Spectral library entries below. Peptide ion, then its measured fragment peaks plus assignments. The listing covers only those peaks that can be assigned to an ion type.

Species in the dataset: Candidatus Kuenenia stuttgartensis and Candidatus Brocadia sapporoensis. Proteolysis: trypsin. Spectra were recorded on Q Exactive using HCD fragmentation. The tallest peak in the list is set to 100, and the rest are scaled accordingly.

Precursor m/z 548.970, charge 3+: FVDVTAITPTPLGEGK
120.081  100% Imm-F
600.338  89% y6
219.150  54% a2
798.437  33% y8
171.113  33% int LG
390.200  29% y4
129.103  29% y1-H2O
199.109  27% int TP
215.140  24% int IT
362.172  22% b3
204.135  22% y2
397.210  19% int TPTP
187.109  17% y2-NH3
183.150  16% int PL-CO
247.145  16% b2
201.124  14% int VT
147.113  13% y1
300.672  13% y6++
701.386  12% y7
211.145  12% int PL
215.104  12% int VD
286.177  11% int TAI
268.166  10% int PLG
503.283  10% y5
130.087  10% y1-NH3
780.430  10% y8-H2O
How sure: 99%

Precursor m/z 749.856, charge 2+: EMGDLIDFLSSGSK
415.127  100% b4-H2O
840.407  95% y8
465.229  79% y5
233.095  67% a2
243.079  60% b2-H2O
953.491  56% y9
378.197  50% y4
725.381  46% y7
578.313  36% y6
291.165  28% y3
1238.624  27% y12
120.081  24% Imm-F
304.095  21% int MGD
376.186  21% int IDF
300.100  20% b3-H2O
286.139  18% int GDL
1066.575  18% y10
263.102  18% int DF
528.211  16% b5-H2O
129.102  16% y1-H2O
234.144  12% y2
147.112  12% y1
261.090  11% b2
229.118  10% int DL
201.123  9% int LS
822.397  9% y8-H2O
342.201  8% int DLI
447.218  8% y5-H2O
433.138  8% b4
173.055  8% int GD
How sure: 99%

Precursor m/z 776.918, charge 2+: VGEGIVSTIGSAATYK
129.103  100% a2
998.520  89% y10
428.253  89% a5
1097.587  79% y11
244.093  78% int GEG
411.225  63% y3
157.098  57% b2
697.354  54% y7
329.183  50% int IGSA
343.162  46% b4
147.113  45% y1
136.076  42% Imm-Y
130.087  37% y1-NH3
270.181  34% int GIV
357.177  33% int GEGI
482.262  31% y4
456.247  30% b5
911.490  30% y9
258.146  29% a3
How sure: 99%